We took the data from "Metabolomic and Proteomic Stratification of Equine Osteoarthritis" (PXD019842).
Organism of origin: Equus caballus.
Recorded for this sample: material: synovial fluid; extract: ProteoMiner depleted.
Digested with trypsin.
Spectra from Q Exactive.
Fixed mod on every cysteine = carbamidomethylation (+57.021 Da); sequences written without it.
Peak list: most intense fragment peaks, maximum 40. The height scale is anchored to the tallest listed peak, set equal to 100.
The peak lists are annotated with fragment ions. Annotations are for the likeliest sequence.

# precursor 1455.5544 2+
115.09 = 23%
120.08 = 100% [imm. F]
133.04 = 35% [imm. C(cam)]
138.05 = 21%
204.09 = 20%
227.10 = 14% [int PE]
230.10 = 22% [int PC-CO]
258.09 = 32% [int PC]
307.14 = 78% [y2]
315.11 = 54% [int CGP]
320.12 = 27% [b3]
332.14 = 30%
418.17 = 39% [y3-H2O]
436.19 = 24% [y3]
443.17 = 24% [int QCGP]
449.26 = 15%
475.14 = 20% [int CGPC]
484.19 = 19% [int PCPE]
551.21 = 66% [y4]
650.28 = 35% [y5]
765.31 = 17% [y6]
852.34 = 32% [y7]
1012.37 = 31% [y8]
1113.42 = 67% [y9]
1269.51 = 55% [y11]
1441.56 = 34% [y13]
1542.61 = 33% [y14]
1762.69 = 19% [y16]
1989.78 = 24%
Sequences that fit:
1. DGFQCGPCPEGYTGN[Deamidated]GVTCSDVDECK (confidence 0.98)
Molecular formula: C116H172N32O48S4 | Monoisotopic mass: 2909.0885 Da | Explained intensity: 87% | Bonds covered: 13 of 25 | Protein's organism: Equus caballus | Neutral mass: 2909.094 Da